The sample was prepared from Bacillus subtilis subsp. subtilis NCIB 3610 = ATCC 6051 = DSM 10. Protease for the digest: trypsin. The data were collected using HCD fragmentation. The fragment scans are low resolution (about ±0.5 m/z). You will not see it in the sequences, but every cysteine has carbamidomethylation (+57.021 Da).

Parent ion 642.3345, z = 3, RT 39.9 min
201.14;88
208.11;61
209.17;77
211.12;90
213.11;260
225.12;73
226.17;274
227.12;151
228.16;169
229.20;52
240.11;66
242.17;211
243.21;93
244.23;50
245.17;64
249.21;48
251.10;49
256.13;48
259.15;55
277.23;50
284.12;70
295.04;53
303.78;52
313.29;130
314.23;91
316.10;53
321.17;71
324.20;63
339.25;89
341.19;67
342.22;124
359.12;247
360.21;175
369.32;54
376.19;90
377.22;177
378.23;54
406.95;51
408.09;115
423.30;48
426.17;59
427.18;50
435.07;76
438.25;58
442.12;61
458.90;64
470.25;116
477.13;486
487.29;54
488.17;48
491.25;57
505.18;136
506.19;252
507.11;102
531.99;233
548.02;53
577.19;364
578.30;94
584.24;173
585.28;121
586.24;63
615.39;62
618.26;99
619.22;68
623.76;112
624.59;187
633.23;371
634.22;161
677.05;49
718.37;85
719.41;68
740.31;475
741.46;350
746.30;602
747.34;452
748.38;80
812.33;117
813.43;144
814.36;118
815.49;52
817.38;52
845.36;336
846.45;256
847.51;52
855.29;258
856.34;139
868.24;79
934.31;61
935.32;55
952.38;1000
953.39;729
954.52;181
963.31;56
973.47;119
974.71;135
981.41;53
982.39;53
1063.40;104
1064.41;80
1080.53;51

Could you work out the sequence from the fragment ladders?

Precursor: m/z 642.3345; charge: 3+; neutral mass: 1923.982 Da.

y-ion series, C-terminus onward, starting at 19.018 (water plus a proton):
y? 377.22: +358.20 = a gap (residues unknown)
y? 506.19: +128.97 = E
y? 577.19: +71.00 = A
y? 740.31: +163.12 = Y
y? 855.29: +114.98 = D
y? 952.38: +97.09 = P
y? 1080.53: +128.15 = K/Q
Gap between the last y ion and the whole peptide (MH+): 844.46 = a gap (residues unknown)

For the b series, read from the N-terminus and start from a proton (1.007):
b2 226.17: +225.16 = a mass that would fit K/Q + P
b3 339.25: +113.08 = L/I
b4 470.25: +131.00 = M
b5 633.23: +162.98 = Y
b6 746.30: +113.07 = L/I
b7 845.36: +99.06 = V
b8 973.47: +128.11 = K/Q

Reading, N- to C-terminus: [gap 225.16]LMYLV(K/Q)PDYAE[gap 358.20] (unresolved stretches are given as masses). Mass does not tell L from I, so L stands for either.

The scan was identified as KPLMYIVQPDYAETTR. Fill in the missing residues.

Gap 225.16 -> KP (225.148)
Gap 358.20 -> TTR (358.196)
The whole peptide comes to 1923.976 Da, against 1923.982 measured.

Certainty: 0.99
Matched peaks: b(2)-H2O (208.11) | b(2) (226.17) | b(3)-H2O (321.17) | b(3) (339.25) | y(3)-H2O (359.12) | y(3) (377.22) | y(3) 13C (378.23) | b(4) (470.25) | y(8)++ (477.13) | b(8)++ (487.29) | y(4) (506.19) | y(4) 13C (507.11) | y(5) (577.19) | y(5) 13C (578.30) | b(10)-H2O++ (584.24) | b(5) (633.23) | b(5) 13C (634.22) | a(6) (718.37) | y(6) (740.31) | b(6) (746.30) | b(7) (845.36) | y(7) (855.29) | y(7) 13C (856.34) | y(8) (952.38) | y(8) 13C (953.39) | b(8) (973.47) | y(9)-NH3 (1063.40) | y(9)-NH3 13C (1064.41) | y(9) (1080.53)